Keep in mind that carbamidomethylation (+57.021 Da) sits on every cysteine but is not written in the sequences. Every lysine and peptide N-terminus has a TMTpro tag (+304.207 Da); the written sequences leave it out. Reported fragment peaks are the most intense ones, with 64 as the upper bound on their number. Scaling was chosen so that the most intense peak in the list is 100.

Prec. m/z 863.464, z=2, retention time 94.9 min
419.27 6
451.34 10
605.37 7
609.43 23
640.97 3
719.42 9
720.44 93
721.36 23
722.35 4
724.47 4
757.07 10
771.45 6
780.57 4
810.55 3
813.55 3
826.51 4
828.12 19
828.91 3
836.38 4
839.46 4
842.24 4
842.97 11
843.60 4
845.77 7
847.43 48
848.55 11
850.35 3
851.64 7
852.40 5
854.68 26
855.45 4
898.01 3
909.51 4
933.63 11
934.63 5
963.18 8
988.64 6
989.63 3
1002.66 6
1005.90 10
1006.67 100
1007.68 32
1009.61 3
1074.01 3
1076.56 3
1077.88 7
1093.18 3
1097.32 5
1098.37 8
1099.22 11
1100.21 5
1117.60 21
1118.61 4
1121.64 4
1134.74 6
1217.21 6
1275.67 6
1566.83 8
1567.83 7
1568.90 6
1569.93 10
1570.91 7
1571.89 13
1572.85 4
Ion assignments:
y1 +K: 451.34
y3 +SA: 609.43
y4 +D: 724.47
y6 +GQ: 909.51
y7 +P: 1006.67
y8 +D: 1121.64
b1 +N: 419.27
b2 +W: 605.37
b3 +D: 720.44
b6 +PGQ: 1002.66
b7 +D: 1117.60
b9 +SA: 1275.67
y7-H2O: 988.64
p-H2O++: 854.68
b3 13C: 721.36
y7 13C: 1007.68
b7 13C: 1118.61
Best candidate: NWDPGQDSAK
Certainty: very high, 99%
PTMs: only the fixed ones
Matched intensity: 53%
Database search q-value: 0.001
Protein match: Cell surface hyaluronidase CEMIP2 (CEMIP2, Q9UHN6)
Residues: 122-131
Taxon: Homo sapiens
Observed mass: 1724.913 Da
Stretches of unproven order: G5-Q6, S8-A9

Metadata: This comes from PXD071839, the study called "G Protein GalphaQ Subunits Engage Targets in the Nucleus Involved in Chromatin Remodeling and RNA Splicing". Material from Homo sapiens was analysed. Recorded for this sample: strain: HEK293A; material: cells; extract: streptavidin pulldown of biotinylated proteins; multiplexed conditions: Galphaq(Q209L)-TurboID, Galphaq(wild type)-TurboID, TurboID-CaaX control. Digestion protease: trypsin. The instrument was Orbitrap Fusion, and the fragmentation method was CID. The fragment scans are low resolution (about ±0.5 m/z).